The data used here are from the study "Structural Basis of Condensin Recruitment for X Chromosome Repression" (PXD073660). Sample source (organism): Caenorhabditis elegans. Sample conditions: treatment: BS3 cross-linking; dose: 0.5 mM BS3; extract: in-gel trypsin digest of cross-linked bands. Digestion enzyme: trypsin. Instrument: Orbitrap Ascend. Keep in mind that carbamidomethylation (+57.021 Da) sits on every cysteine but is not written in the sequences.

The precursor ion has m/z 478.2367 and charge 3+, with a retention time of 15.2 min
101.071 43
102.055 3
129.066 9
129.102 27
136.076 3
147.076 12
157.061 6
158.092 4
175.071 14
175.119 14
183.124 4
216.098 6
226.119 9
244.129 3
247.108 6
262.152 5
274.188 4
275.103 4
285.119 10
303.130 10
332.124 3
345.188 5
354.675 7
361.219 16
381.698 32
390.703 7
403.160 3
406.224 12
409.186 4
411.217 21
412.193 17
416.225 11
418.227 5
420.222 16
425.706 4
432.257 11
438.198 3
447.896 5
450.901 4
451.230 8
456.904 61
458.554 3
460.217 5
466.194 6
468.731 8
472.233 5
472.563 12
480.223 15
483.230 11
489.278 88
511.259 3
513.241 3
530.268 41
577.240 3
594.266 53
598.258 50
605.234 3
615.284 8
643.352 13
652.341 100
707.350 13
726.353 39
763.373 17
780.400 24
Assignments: 175.119: y1 +R | 262.152: y2 +S | 409.186: y3 +M[+15.9949] | 480.223: y4 +A | 594.266: y5 +N | 707.350: y6 +I | 418.227: y7++ +K | 511.259: y9++ +AD | 183.124: b1 +[+26.0157]-R | 412.193: b3 +ND | 483.230: b4 +A | 598.258: b5 +D | 726.353: b6 +K | 420.222: b7++ +I | 158.092: y1-NH3 | 345.188: y3-CH4SO | 416.225: y4-CH4SO | 530.268: y5-CH4SO | 577.240: y5-NH3 | 643.352: y6-CH4SO | 354.675: b6-H2O++ | 411.217: b7-H2O++ | 468.731: b8-NH3++ | 456.904: parent-CH4SO+++ | 472.233: parent-H2O+++ | 472.563: parent-NH3+++
What it could be:
1) [+26.0157]-RNDADKINAM[+15.9949]SR - probable, 85%
Calculated monoisotopic mass: 1431.6889 Da | Matched intensity: 45% | Bond coverage: 10 of 11 | Protein's organism: Caenorhabditis elegans | Precursor neutral mass: 1431.688 Da